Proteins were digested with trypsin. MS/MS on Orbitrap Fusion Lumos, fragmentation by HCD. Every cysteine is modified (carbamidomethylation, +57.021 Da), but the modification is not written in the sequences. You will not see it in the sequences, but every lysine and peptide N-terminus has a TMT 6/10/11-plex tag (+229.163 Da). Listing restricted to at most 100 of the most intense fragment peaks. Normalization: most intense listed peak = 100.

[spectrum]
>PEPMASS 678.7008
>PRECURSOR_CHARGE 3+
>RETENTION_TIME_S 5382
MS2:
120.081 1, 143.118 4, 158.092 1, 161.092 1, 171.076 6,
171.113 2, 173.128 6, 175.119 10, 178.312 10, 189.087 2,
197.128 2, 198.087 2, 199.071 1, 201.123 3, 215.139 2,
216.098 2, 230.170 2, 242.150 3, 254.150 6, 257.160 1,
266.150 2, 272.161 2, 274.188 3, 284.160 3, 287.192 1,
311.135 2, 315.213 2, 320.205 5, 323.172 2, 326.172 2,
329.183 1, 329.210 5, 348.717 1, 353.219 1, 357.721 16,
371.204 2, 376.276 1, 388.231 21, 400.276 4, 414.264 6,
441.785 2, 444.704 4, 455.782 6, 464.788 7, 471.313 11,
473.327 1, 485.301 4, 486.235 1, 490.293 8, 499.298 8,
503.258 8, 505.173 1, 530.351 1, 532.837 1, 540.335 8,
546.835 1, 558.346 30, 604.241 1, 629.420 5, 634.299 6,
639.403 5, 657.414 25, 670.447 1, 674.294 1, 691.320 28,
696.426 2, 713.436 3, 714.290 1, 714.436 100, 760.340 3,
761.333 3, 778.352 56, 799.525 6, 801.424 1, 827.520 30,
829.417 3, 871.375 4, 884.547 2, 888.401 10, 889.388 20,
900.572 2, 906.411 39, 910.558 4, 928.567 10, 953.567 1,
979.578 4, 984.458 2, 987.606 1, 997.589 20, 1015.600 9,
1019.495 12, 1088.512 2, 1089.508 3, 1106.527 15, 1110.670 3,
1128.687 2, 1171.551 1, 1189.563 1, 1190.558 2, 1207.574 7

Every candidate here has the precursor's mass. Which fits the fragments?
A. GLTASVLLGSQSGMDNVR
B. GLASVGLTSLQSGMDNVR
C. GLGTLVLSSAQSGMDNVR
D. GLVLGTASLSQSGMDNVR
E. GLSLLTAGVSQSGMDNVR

Which one? B, GLASVGLTSLQSGMDNVR.

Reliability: almost certain, 99%
Fragment matches: y1 +R 175.119; y2 +V 274.188; y3 +N 388.231; y4 +D 503.258; y5 +M 634.299; y6 +G 691.320; y7 +S 778.352; y8 +Q 906.411; y9 +L 1019.495; y10 +S 1106.527; y11 +T 1207.574; b1 +G 287.192; b2 +L 400.276; b3 +A 471.313; b4 +S 558.346; b5 +V 657.414; b6 +G 714.436; b7 +L 827.520; b8 +T 928.567; b9 +S 1015.600; b10 +L 1128.687; y1-NH3 158.092; y2-NH3 257.160; y3-NH3 371.204; y4-NH3 486.235; y6-NH3 674.294; y7-H2O 760.340; y7-NH3 761.333; y8-H2O 888.401; y8-NH3 889.388; y8-H2O++ 444.704; y10-H2O 1088.512; y10-NH3 1089.508; y11-H2O 1189.563; y11-NH3 1190.558; b4-H2O 540.335; b5-H2O 639.403; b6-H2O 696.426; b8-H2O 910.558; b9-H2O 997.589; b10-H2O 1110.670; a4 530.351; a5 629.420; a7 799.525; a8 900.572; a9 987.606; int(GL-CO) 143.118; int(TS-CO) 161.092; int(TS-H2O) 171.076; int(GL) 171.113; int(SL-CO) 173.128; int(TS) 189.087; int(LT-H2O) 197.128; int(QS-H2O) 198.087; int(SL) 201.123; int(LT) 215.139; int(QS) 216.098; int(LQ) 242.150; int(LAS-H2O) 254.150; int(LAS) 272.161; int(SLQ) 329.183; whole tag 230.170